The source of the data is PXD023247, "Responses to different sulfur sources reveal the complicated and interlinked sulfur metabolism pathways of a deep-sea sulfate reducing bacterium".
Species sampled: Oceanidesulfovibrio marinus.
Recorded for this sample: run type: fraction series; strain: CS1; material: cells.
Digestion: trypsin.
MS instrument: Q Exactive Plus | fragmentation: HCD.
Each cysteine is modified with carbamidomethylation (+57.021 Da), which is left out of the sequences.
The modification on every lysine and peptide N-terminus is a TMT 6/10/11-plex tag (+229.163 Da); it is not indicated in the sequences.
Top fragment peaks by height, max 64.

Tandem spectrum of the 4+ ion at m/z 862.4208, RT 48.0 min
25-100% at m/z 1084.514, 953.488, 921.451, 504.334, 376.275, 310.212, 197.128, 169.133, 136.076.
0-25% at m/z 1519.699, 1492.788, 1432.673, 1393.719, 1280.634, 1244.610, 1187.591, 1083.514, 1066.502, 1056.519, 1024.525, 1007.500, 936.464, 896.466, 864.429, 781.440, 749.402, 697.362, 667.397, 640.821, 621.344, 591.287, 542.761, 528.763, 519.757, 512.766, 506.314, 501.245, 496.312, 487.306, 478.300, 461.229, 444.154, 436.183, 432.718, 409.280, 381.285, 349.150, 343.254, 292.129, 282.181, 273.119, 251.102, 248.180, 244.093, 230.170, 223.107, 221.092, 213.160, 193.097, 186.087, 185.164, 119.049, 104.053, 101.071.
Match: IYDQDGYPVLVSYGQSGMGYAGDNYQK (0.99)
PTMs: only the fixed ones
Chemical formula: C149[13C]8H230N34[15N]2O49S
Theoretical neutral mass: 3445.6542 Da
Mass error: -0.0 ppm
Explained intensity: 90%
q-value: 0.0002
Protein match: DUF6844 domain-containing protein (E8L03_15725, A0ABX6NI89)
Taxon: Oceanidesulfovibrio marinus
Residues whose order the peaks leave open: P8-V9, S12-Q15, G17-M18
Assignments:
Imm-Q	101.071
Imm-M	104.053
Imm-Y	136.076
int(PV-28)	169.133
int(VL-28)	185.164
int(GQ)	186.087
int(GY-28)	193.097
int(PV)	197.128
int(VL)	213.160
int(GY)	221.092
int(SY-28)	223.107
intact tag	230.170
int(DQ)	244.093
int(SY)	251.102
int(GQS)	273.119
int(YQ)	292.129
int(PVL)	310.212
b(1)	343.254
int(YGQ)	349.150
y(1)	376.275
int(PVLV)	409.280
int(SYGQ)	436.183
y(2)-17	487.306
int(PVLVS)	496.312
y(2)	504.334
b(2)	506.314
y(7)^2	512.766
b(3)	621.344
y(3)	667.397
b(4)	749.402
y(4)	781.440
b(5)	864.429
y(5)	896.466
b(6)	921.451
y(6)-17	936.464
y(6)	953.488
y(7)-17	1007.500
y(7)	1024.525
a(7)	1056.519
b(7)-18	1066.502
b(7)	1084.514
y(8)	1187.591
y(9)	1244.610
b(9)	1280.634
b(10)	1393.719
y(11)	1432.673
b(11)	1492.788
y(12)	1519.699